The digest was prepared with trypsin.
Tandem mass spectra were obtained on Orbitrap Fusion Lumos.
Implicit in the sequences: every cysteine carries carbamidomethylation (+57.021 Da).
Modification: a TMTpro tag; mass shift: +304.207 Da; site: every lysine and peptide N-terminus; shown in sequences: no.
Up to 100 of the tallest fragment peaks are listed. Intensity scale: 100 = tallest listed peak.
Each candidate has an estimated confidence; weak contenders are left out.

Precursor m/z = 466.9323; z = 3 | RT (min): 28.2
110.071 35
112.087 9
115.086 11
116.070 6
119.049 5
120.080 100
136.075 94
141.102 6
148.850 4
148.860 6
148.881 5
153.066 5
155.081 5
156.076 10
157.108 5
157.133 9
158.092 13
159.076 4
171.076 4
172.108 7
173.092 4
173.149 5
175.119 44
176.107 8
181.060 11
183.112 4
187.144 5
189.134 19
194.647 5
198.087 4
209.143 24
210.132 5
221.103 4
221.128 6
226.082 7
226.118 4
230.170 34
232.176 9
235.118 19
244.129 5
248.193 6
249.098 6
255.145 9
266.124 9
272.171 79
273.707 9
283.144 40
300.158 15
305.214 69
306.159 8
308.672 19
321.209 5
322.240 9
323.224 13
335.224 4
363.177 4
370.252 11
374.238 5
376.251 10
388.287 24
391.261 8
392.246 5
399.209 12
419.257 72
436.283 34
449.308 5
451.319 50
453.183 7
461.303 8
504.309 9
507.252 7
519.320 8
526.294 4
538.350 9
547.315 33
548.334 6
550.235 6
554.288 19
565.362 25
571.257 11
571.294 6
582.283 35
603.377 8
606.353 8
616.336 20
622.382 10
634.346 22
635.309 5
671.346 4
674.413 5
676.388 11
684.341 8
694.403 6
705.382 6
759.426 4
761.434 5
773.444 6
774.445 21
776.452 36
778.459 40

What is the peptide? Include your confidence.
NQSAENK (near certain)

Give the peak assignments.
451.319 = y1; 565.362 = y2; 694.403 = y3; 419.257 = b1; 547.315 = b2; 634.346 = b3; 705.382 = b4; 548.334 = y2-NH3; 676.388 = y3-H2O; 616.336 = b3-H2O; 391.261 = a1; 519.320 = a2; 606.353 = a3; 305.214 = intact tag

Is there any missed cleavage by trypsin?
No, none.

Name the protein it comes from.
Phosphatidylserine lipase ABHD16A (Abhd16a, Q9Z1Q2), residues 137 to 143.